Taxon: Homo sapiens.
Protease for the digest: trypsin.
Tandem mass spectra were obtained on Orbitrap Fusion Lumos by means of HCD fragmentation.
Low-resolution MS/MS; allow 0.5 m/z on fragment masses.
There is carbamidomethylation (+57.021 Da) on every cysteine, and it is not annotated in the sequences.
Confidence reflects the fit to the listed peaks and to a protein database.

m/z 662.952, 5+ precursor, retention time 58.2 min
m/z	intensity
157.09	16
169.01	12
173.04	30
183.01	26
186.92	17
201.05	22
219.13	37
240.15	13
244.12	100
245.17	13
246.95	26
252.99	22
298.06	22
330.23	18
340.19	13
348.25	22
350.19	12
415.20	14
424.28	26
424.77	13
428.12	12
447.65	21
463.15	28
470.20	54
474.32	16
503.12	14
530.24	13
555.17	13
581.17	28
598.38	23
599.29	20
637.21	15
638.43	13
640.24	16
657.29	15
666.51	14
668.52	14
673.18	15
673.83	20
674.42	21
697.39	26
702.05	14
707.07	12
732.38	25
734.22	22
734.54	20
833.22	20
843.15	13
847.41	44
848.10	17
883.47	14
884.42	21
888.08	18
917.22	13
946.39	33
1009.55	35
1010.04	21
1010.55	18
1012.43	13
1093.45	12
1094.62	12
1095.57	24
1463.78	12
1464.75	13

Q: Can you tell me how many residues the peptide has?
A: It has 29 residues.

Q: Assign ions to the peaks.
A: 244.12 (y2 +PK), 470.20 (y4 +PE), 598.38 (y5 +K), 697.39 (y6 +V), 883.47 (y7 +W), 1463.78 (y12), 1009.55 (y17^2), 707.07 (y18^3 +T), 884.42 (y23^3), 348.25 (b3 +LPH), 463.15 (b4 +D), 732.38 (b7 +PTA), 847.41 (b8 +D), 424.28 (b8^2), 946.39 (b9 +V), 1093.45 (b10 +F), 330.23 (b3-H2O), 1464.75 (y12+i)

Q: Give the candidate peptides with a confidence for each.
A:
* LPHDPTADVFVTPAEEKPIEIQWVKPEPK (99%)

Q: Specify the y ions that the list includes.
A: y2, y4, y5, y6, y7, y12, y17, y18 and y23.

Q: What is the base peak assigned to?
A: m/z: 244.12 | Ion: y2 | Description: the last 2 residues (PK), charge 1+

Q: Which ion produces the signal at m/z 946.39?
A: The peak at m/z 946.39 comes from b9, that is, the first 9 residues (LPHDPTADV), charge 1+.

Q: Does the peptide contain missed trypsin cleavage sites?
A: Missed cleavages: none.